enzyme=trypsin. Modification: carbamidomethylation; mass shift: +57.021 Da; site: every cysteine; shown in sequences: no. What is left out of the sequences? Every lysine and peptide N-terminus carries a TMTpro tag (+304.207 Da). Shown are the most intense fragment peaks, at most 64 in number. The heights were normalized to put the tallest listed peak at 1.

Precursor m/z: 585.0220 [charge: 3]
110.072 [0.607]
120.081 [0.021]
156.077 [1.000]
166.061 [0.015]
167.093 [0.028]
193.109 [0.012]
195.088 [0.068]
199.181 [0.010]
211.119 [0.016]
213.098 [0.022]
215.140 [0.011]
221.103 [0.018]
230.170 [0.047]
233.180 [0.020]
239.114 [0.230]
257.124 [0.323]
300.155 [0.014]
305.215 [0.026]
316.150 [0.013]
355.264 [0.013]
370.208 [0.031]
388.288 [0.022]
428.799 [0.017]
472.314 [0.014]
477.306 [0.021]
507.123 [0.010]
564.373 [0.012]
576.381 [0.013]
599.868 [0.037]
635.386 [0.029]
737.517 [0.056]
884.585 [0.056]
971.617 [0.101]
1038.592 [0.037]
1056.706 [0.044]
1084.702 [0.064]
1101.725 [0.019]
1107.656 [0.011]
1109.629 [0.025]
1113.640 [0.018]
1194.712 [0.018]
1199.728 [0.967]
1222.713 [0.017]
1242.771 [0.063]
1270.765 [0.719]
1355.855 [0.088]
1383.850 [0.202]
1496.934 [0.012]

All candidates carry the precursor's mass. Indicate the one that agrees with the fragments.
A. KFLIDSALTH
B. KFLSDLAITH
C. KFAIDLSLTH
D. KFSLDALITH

Option: D; peptide: KFSLDALITH. The b and y ion matches total 7 for A, 9 for B, 7 for C and 11 for D.

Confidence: secure, 99%
Interpreted peaks: 156.077 = y1 | 1199.728 = b5 | 1270.765 = b6 | 110.072 = immonium H | 257.124 = y2 | 239.114 = y2-H2O | 1383.850 = b7 | 971.617 = b3 | 1355.855 = a7 | 1084.702 = b4 | 1242.771 = a6 | 884.585 = b2 | 737.517 = b1 | 1056.706 = a4 | 370.208 = y3 | 305.215 = whole tag | 477.306 = b3-H2O²⁺ | 120.081 = immonium F | 300.155 = int. LDA | 316.150 = int. SLD | 1496.934 = b8 | 215.140 = int. IT